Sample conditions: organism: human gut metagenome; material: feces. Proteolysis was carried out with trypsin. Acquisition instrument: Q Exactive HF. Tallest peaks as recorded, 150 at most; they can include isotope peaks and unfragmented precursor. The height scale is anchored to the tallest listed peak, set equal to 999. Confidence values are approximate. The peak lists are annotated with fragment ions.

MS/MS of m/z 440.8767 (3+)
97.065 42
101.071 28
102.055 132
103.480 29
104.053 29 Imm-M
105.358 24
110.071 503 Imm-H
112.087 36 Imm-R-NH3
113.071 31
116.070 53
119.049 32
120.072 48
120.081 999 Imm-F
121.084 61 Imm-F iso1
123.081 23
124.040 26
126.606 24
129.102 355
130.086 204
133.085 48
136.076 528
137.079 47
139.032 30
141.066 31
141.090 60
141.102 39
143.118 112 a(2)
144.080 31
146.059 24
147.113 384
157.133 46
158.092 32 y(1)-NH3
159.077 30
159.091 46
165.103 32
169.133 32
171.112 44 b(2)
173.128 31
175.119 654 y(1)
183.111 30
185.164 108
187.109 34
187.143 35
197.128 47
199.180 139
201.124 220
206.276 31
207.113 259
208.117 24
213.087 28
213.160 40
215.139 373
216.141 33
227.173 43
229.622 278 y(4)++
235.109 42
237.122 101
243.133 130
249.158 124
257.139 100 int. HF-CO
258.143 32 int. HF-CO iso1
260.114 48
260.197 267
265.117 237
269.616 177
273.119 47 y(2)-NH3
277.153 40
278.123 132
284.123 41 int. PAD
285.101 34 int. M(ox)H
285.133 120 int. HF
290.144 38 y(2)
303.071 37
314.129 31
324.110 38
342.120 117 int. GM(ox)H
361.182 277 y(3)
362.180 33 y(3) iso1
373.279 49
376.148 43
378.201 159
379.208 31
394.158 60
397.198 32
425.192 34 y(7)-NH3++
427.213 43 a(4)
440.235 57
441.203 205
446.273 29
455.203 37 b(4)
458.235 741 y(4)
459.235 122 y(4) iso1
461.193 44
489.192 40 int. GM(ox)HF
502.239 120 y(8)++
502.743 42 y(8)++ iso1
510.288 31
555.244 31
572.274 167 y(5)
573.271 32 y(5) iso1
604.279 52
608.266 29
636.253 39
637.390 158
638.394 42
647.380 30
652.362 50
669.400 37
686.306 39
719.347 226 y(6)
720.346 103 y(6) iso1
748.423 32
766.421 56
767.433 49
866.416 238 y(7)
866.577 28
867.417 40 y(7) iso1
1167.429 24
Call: IGM(ox)HFFNPADR
Match confidence: confident, 99%
Formula: C59H85N17O16S
Calculated mass: 1319.6081 Da
Precursor error: +0.1 ppm
Explained intensity: 45%
Bond coverage: 9 of 10
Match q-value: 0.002
Specificity: one end was not made by the enzyme